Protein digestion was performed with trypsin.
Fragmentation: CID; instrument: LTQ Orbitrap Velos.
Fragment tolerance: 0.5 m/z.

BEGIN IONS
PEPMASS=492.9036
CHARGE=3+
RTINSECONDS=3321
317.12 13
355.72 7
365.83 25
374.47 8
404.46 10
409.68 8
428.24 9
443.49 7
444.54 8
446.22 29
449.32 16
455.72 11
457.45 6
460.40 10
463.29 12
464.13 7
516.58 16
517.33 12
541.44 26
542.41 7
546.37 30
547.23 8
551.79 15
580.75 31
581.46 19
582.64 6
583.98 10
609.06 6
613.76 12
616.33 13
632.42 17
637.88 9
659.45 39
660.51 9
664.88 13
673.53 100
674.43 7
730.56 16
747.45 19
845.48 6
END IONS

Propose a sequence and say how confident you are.
* RMEELADDAEGKI 0.99

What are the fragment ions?
446.22 y_4, 632.42 y_6, 747.45 y_7, 374.47 y_7 2+, 409.68 y_8 2+, 546.37 b_4, 659.45 b_5, 730.56 b_6, 845.48 b_7, 516.58 b_9 2+, 580.75 b_10 2+, 673.53 b_12 2+, 457.45 y_9-H2O 2+, 547.23 b_4 iso1, 660.51 b_5 iso1

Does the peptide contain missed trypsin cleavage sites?
The number of missed sites is 2: after R1 and K12.

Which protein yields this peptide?
Metal-binding protein (FQA18_15175, A0A558G7V1), residues 80 to 92.

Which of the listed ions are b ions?
b4, b5, b6, b7, b9, b10 and b12.

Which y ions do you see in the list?
y4, y6, y7 and y8.